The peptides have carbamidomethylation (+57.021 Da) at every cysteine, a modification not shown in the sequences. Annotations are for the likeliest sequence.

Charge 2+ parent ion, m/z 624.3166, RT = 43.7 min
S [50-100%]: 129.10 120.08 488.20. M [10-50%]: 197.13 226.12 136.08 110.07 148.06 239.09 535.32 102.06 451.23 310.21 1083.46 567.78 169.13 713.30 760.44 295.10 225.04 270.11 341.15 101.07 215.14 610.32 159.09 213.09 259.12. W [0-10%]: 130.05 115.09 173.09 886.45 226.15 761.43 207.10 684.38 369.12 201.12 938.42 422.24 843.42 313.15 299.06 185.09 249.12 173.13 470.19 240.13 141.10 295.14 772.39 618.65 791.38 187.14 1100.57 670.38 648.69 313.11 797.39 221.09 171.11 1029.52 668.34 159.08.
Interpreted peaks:
148.06	y_1
488.20	y_5
713.30	y_7
938.42	y_9
197.13	b_2
310.21	b_3
535.32	b_5
760.44	b_7
1029.52	b_10
1100.57	b_11
130.05	y_1-H2O
470.19	y_5-H2O
169.13	a_2
270.11	internal PDG
341.15	internal QPD
451.23	internal PQPQ
101.07	Imm-Q
102.06	Imm-E
Proposed peptides:
1. PVIPQPQPDGAE (confidence 99%)
Modified residues: none
Elemental formula: C55H86N14O19
Theoretical neutral mass: 1246.6194 Da
Error: -0.6 ppm
Explained intensity: 36%
Backbone bonds with an ion: 6 of 11
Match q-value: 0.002
Precursor neutral mass: 1246.619 Da
Order not fixed by the main ion series: P1-V2, P4-Q5, P6-Q7, P8-G10

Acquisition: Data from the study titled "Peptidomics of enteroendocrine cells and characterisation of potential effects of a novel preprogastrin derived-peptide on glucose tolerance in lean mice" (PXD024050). The sample was obtained from Mus musculus. Enzyme field: none; sample not digested. Measurements were performed with Q Exactive as the instrument.